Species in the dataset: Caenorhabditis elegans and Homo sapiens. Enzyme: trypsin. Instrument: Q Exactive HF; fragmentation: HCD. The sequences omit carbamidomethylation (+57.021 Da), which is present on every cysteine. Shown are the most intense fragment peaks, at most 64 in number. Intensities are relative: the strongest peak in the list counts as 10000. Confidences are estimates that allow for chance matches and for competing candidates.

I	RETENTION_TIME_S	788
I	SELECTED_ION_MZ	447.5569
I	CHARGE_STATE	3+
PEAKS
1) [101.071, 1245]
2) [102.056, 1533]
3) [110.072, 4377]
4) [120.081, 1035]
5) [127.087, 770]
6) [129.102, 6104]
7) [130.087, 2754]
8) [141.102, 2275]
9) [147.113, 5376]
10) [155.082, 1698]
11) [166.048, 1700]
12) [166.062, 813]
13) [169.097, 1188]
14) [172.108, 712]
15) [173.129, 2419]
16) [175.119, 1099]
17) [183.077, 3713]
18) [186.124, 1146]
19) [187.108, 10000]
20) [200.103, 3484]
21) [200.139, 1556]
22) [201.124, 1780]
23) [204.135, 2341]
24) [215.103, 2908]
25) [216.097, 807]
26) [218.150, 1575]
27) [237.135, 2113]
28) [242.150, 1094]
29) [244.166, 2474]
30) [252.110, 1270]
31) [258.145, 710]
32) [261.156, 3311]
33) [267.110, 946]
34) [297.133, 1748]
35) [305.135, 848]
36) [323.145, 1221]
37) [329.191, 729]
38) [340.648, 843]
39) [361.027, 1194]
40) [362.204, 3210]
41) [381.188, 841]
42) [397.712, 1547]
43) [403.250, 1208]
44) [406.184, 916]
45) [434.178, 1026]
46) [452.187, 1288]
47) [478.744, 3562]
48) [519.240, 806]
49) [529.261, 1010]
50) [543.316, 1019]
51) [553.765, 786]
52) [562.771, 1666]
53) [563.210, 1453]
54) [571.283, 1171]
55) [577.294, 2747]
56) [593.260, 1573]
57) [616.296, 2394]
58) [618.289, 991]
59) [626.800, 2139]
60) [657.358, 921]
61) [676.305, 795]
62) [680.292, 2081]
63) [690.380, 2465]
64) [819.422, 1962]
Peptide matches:
1. AQANHELSQTGGK - 99%
Modifications: none | Calculated monoisotopic mass: 1339.6480 Da | Mass error: +0.6 ppm | Backbone bonds with an ion: 9 of 12 | Source protein: MIF4G domain-containing protein (ifg-1, A0A486WX07) | Residues: 583-595 | Taxon: Caenorhabditis elegans | Order taken from the database: A1-Q2, A3-N4, S8-Q9
Ion assignments:
187.11,y(2)-NH3
129.10,y(1)-H2O
147.11,y(1)
110.07,imm H
183.08,b(2)-NH3
478.74,y(9)^2
200.10,b(2)
261.16,y(3)
362.20,y(4)
130.09,y(1)-NH3
577.29,y(6)
690.38,y(7)
173.13,internal-LS-CO
204.14,y(2)
626.80,y(12)-NH3^2
819.42,y(8)
201.12,internal-LS
562.77,y(11)-NH3^2
102.06,imm E
452.19,internal-ANHE
252.11,internal-NH
101.07,imm Q
323.15,internal-ANH
571.28,y(11)^2
186.12,y(2)-H2O
267.11,internal-HE
216.10,internal-SQ
172.11,a(2)